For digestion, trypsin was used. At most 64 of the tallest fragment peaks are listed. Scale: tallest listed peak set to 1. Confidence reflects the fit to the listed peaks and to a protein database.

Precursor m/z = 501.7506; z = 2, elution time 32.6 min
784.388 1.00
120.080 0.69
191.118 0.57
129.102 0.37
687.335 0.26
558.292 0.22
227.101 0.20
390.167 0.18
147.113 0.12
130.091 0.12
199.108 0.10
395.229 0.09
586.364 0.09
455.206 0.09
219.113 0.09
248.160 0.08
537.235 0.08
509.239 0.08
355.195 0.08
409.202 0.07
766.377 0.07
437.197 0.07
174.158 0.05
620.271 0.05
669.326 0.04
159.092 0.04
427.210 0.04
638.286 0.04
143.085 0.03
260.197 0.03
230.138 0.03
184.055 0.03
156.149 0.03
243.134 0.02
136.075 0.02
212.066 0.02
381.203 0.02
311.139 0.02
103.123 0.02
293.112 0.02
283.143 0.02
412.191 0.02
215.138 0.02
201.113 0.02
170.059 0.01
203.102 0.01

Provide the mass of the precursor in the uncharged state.
1001.487 Da, where the mass equals 2 times (m/z − 1.00728).

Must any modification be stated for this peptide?
No.

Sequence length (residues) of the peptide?
The peptide is 8 residues long.

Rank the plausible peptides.
AFPEYFTK
Conf.: 0.99

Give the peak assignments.
- 120.080: immonium F
- 129.102: y1-H2O
- 136.075: immonium Y
- 147.113: y1
- 191.118: a2
- 199.108: int(PE-CO)
- 219.113: b2
- 227.101: int(PE)
- 248.160: y2
- 283.143: int(YF-CO)
- 293.112: int(EY)
- 311.139: int(YF)
- 390.167: int(PEY)
- 395.229: y3
- 537.235: int(FPEY)
- 558.292: y4
- 638.286: int(PEYFT)
- 669.326: y5-H2O
- 687.335: y5
- 766.377: y6-H2O
- 784.388: y6

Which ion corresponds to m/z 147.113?
At m/z 147.113 the ion is y1, which denotes the last residue (K), charge 1+.